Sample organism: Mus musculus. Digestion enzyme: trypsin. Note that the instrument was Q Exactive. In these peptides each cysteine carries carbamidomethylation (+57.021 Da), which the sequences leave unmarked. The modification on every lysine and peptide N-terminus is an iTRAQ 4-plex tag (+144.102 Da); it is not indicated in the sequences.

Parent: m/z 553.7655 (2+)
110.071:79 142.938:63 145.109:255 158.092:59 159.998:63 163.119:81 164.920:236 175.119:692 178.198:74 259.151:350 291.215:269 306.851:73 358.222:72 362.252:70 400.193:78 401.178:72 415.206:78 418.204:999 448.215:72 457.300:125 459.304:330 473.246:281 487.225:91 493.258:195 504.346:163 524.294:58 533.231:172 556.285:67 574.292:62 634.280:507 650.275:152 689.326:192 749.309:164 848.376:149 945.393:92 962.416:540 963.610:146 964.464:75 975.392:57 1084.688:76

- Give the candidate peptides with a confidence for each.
  NVDTN[+0.9840]QDR, probability 99%

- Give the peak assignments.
  145.109 = cleaved tag, 158.092 = y1-NH3, 175.119 = y1, 259.151 = b1, 358.222 = b2, 400.193 = y3-H2O, 401.178 = y3-NH3, 418.204 = y3, 473.246 = b3, 533.231 = y4, 556.285 = b4-H2O, 574.292 = b4, 634.280 = y5, 689.326 = b5, 749.309 = y6, 848.376 = y7

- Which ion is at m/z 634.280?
  The signal at m/z 634.280 is annotated y5: the last 5 residues (TNQDR), charge 1+.

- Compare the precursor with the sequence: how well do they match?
  A theoretical m/z of 553.7634 puts the error at +3.9 ppm.